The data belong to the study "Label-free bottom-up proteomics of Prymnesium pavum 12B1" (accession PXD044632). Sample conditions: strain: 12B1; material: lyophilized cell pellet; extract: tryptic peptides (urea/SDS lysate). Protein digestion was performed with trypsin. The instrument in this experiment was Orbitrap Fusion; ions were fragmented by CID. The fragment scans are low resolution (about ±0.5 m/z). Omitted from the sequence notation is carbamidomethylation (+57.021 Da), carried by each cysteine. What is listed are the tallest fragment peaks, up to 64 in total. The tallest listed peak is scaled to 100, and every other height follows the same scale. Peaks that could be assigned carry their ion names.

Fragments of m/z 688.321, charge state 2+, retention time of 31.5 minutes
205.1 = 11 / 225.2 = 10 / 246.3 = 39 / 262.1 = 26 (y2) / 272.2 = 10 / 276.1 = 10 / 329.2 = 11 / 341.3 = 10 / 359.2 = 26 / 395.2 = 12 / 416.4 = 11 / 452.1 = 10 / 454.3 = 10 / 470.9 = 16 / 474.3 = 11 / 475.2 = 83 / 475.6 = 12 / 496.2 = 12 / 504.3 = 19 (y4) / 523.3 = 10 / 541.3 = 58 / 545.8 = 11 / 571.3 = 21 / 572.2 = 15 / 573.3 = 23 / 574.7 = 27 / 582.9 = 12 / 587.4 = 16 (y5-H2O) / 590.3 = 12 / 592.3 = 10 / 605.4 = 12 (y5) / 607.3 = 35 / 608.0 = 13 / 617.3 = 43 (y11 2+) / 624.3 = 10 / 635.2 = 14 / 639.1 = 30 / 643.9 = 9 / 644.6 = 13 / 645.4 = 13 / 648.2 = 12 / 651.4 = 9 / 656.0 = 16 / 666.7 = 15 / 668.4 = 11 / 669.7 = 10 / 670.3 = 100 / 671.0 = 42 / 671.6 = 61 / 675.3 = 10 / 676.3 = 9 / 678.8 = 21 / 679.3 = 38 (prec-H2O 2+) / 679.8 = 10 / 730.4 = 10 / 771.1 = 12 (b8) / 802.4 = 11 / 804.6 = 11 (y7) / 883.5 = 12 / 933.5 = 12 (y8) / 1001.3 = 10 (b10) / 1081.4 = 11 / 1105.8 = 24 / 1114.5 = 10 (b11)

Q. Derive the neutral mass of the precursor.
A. With 1.00728 as the proton mass, (m/z − 1.00728) × 2 = 1374.627 Da.

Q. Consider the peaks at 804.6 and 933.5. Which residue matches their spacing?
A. The gap is 128.9, which matches glutamate (E), residue mass 129.0.

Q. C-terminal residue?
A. Arginine (R)

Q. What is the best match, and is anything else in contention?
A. AAQGDEAQTELSR, probability 0.99

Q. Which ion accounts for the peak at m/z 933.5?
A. m/z: 933.5 | Ion: y8 | Description: the last 8 residues (EAQTELSR), charge 1+

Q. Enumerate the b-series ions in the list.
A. b8, b10 and b11.

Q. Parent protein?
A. USP domain-containing protein (AB1Y20_014391, A0AB34IGW8), residues 754 to 766.

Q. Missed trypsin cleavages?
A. None were missed.